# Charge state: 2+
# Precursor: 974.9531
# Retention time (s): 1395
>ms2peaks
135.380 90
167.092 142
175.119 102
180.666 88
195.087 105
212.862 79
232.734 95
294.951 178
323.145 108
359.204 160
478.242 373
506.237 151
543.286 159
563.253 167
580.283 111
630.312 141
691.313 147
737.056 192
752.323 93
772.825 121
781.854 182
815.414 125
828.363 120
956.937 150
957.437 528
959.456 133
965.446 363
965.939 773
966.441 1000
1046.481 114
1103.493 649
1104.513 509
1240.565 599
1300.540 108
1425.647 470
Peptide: QSLGHGQHGSGSGQSPSPSR via the M+1 peak
Confidence: 90%
Not ruled out: none
Share of listed intensity explained: 70%
Bond coverage: 12 of 19
Protein's organism: Homo sapiens
Observed mass: 1947.892 Da (M+1 peak)
Order not shown by the fragments: Q1-G4, G9-S10, G13-Q14, P16-S17, P18-S19
Identified fragments: 167.092 internal-GH-CO, 175.119 y(1), 195.087 internal-GH, 323.145 internal-HGQ, 359.204 y(3), 506.237 b(5)-NH3, 543.286 y(5), 563.253 b(6)-NH3, 580.283 b(6), 630.312 y(6), 691.313 b(7)-NH3, 781.854 y(16)(2+), 815.414 y(8), 828.363 b(8)-NH3, 959.456 y(10), 965.446 precursor-H2O(2+), 965.939 precursor-NH3(2+), 966.441 precursor-NH3(2+) isotope, 1046.481 b(11), 1103.493 y(12), 1240.565 y(13), 1425.647 y(15)

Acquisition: Taxonomy: Homo sapiens. The sample: strain: HEK293; material: NOX4 co-immunoprecipitate from cell lysate; treatment: bait: anti-NOX4 antibody; mixed: NOX4 overexpressing versus control HEK293 cells; fraction: gel slice 08. The peptides result from digestion with trypsin. Spectra were acquired by HCD fragmentation.